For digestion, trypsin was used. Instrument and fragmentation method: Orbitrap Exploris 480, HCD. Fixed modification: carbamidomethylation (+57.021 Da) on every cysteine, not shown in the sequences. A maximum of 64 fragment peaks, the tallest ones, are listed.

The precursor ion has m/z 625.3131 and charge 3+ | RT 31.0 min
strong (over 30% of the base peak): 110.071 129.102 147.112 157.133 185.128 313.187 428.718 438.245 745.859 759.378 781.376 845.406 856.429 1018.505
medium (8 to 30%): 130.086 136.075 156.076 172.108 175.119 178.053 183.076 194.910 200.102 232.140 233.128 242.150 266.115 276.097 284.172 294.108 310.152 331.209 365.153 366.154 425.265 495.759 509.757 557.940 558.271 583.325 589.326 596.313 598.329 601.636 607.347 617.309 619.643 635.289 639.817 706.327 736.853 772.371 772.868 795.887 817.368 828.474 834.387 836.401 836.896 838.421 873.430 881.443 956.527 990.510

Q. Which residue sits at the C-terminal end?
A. Lysine, written K.

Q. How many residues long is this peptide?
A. Its length is 17 residues.

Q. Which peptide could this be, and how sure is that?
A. ALQAPDREHPYGTPGHK (prob. 99%)

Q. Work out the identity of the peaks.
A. {"147.112": "y1+", "284.172": "y2+", "438.245": "y4+", "759.378": "y7+", "856.429": "y8+", "428.718": "y8++", "745.859": "y13++", "781.376": "y14++", "845.406": "y15++", "601.636": "y16+++", "185.128": "b2+", "313.187": "b3+", "881.443": "b8+", "1018.505": "b9+", "509.757": "b9++", "639.817": "b11++", "795.887": "b15++", "129.102": "y1-H2O+", "130.086": "y1-NH3+", "838.421": "y8-H2O+", "736.853": "y13-H2O++", "772.371": "y14-H2O++", "772.868": "y14-NH3++", "836.401": "y15-H2O++", "836.896": "y15-NH3++", "157.133": "a2+", "990.510": "a9+", "619.643": "prec-NH3+++", "172.108": "QA-CO internal", "200.102": "QA internal", "242.150": "LQ internal", "635.289": "PDREH internal", "110.071": "immonium H", "136.075": "immonium Y"}